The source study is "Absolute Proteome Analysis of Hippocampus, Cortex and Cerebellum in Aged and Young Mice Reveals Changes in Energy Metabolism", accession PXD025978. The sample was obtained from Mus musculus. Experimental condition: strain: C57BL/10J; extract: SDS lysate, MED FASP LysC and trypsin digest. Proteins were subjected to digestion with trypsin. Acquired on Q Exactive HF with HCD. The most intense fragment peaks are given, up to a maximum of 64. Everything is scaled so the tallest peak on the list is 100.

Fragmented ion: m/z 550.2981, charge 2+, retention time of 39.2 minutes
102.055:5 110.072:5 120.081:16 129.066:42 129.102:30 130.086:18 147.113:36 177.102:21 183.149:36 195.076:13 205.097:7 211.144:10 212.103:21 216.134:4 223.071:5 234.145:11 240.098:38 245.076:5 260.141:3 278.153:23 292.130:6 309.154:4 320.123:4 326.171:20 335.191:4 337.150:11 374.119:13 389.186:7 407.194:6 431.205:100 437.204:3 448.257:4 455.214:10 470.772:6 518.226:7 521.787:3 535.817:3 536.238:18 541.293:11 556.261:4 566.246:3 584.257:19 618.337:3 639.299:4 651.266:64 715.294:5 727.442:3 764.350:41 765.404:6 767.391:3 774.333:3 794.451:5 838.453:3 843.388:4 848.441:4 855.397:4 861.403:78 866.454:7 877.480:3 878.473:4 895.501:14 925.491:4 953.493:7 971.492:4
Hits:
1. GFTGRVFTSK (0.99)
PTMs: none; Molecular formula: C50H78N14O14; Monoisotopic mass: 1098.5822 Da; Mass error: -0.5 ppm; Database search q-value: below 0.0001; Protein: Kinesin-like protein KIF21A (Kif21a, Q9QXL2); Position in protein: 910-919; Protein's organism: Mus musculus; Residues the ladder does not order: G4-R5
Peak annotations:
| m/z | ion |
|---|---|
| 120.081 | F immonium |
| 129.102 | y1-H2O |
| 130.086 | y1-NH3 |
| 147.113 | y1 |
| 177.102 | a2 |
| 205.097 | b2 |
| 216.134 | y2-H2O |
| 234.145 | y2 |
| 260.141 | b5 2+ |
| 278.153 | a3 |
| 335.191 | y3 |
| 448.257 | y8 2+ |
| 521.787 | y9 2+ |
| 541.293 | p-H2O 2+ |
| 618.337 | b6 |
| 765.404 | b7 |
| 794.451 | y7 |
| 838.453 | a8 |
| 848.441 | b8-H2O |
| 866.454 | b8 |
| 877.480 | y8-H2O |
| 878.473 | y8-NH3 |
| 895.501 | y8 |
| 925.491 | a9 |
| 953.493 | b9 |